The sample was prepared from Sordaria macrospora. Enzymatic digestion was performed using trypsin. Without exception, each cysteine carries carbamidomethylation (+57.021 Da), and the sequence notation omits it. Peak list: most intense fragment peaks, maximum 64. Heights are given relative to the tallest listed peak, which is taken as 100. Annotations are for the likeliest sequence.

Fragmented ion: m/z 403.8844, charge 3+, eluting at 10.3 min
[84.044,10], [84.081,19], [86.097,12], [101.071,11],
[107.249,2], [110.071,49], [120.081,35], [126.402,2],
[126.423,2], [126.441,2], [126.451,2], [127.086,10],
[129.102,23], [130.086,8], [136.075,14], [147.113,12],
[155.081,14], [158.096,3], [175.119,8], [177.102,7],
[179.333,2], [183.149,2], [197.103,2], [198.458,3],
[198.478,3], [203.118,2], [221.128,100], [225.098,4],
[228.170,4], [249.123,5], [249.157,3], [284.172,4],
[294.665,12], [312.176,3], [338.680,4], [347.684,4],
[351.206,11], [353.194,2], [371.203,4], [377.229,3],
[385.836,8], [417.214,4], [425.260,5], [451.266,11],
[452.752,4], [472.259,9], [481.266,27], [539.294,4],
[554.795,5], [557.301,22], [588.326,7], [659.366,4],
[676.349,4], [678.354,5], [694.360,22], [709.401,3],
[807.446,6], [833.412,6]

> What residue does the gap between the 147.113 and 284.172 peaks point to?
Gap of 137.059 observed, consistent with residue mass 137.059 for histidine (H).

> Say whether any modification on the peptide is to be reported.
No, there is none to report.

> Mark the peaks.
immonium K-NH3 84.081, immonium L/I 86.097, immonium H 110.071, immonium F 120.081, GP-CO internal 127.086, y1-H2O+ 129.102, y1-NH3+ 130.086, y1+ 147.113, GP internal 155.081, y3-H2O++ 177.102, HS-CO internal 197.103, a2+ 221.128, HS internal 225.098, b2+ 249.123, y2+ 284.172, y6-H2O++ 338.680, y6++ 347.684, y3-H2O+ 353.194, y3+ 371.203, y8++ 452.752, y9-H2O++ 472.259, y9++ 481.266, y5-H2O+ 539.294, y10++ 554.795, y5+ 557.301, y6-H2O+ 676.349, y6+ 694.360, y7+ 807.446

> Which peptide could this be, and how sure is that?
TFGPLHSVSHK - 0.99

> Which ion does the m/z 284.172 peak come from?
Ion y2+ is the peak at m/z 284.172: the last 2 residues (HK), charge 1+.

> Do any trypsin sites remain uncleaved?
No.

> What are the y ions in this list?
y1, y2, y3, y5, y6, y7, y8, y9 and y10.

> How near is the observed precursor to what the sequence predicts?
Calculation gives m/z 403.8840, hence an error of +1.0 ppm.